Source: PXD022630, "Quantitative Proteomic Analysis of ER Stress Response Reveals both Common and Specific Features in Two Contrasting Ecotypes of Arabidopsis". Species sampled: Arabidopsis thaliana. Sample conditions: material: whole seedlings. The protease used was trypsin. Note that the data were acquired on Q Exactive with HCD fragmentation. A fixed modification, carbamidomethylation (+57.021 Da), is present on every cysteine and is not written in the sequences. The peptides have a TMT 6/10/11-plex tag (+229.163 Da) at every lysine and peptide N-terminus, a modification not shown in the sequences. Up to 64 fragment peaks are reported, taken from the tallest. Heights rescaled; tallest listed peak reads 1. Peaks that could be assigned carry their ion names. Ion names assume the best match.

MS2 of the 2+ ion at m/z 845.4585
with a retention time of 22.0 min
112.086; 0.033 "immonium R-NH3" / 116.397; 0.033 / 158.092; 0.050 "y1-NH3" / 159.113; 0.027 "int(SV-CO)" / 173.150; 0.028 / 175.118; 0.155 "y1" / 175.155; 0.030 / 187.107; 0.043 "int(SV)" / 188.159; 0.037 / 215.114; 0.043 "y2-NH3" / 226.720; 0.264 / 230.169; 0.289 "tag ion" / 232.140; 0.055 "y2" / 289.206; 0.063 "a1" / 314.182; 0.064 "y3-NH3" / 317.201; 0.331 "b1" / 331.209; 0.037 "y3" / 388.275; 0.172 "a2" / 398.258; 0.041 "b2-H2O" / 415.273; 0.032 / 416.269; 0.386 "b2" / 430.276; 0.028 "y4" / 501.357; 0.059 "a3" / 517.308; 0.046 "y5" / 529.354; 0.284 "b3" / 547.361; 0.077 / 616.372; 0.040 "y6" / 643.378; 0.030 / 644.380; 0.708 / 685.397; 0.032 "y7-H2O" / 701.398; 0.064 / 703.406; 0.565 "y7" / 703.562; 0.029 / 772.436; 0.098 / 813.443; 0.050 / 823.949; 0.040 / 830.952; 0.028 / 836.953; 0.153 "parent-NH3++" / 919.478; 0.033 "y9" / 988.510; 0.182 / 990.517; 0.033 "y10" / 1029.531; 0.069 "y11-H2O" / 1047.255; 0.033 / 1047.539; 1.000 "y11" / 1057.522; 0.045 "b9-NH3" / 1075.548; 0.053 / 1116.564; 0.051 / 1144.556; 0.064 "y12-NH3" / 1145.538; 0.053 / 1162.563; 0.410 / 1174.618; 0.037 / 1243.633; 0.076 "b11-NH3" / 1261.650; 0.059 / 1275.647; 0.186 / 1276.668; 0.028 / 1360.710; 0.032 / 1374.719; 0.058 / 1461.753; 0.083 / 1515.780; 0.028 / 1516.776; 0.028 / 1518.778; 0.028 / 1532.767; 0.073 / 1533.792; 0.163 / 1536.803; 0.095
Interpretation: SVLNGATDSVSVVGR
Match probability: 90%
Competing matches: none
Elemental formula: C68[13C]4H125N20[15N]O25; Calculated mass: 1688.9260 Da; Matched intensity: 57%; Cleavages seen: 13 of 14; Precursor neutral mass: 1688.902 Da; Residues whose order the peaks leave open: T7-D8